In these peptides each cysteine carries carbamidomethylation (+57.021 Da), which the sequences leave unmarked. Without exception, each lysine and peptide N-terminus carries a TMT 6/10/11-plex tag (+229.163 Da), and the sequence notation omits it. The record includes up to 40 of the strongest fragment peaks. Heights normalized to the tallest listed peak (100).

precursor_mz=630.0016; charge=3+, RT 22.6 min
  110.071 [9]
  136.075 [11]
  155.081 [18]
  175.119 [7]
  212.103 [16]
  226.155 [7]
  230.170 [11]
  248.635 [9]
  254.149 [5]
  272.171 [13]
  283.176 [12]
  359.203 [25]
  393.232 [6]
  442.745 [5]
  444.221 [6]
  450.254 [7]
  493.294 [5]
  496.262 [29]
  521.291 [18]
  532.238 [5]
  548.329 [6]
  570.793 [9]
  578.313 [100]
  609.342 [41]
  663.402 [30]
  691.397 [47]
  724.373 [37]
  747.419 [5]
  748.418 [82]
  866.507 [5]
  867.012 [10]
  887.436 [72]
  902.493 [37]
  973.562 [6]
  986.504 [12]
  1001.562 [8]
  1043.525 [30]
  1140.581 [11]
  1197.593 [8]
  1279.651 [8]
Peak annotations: y1 175.12 | y2 272.17 | y3 359.20 | y4 496.26 | y4 2+ 248.64 | y5 609.34 | y6 724.37 | y7 887.44 | y7 2+ 444.22 | y8 986.50 | y9 1043.53 | y10 1140.58 | y10 2+ 570.79 | y11 1197.59 | b1 393.23 | b2 450.25 | b3 521.29 | b4 578.31 | b5 691.40 | b6 748.42 | b8 902.49 | b9 1001.56 | b11 1279.65 | a3 493.29 | a5 663.40 | a9 973.56 | internal GP 155.08 | internal GPG 212.10 | internal PGV 254.15 | internal PGVYD 532.24 | imm H 110.07 | imm Y 136.08 | tag ion 230.17
Shortlist:
1) YGAGIGPGVYDIHSPR | 0.99
Mods: only the fixed ones
Chemical formula: C83[13C]4H131N22[15N]O24
Calculated mass: 1886.9842 Da
Error: -0.6 ppm
Intensity explained: 94%
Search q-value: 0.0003
Neutral mass: 1886.983 Da

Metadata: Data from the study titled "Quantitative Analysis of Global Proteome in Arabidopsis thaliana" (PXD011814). In terms of species, the sample is from Arabidopsis thaliana. Sample details: material: seedling. Peptides were generated by digestion with trypsin. Spectra were acquired by HCD fragmentation; the instrument was Q Exactive.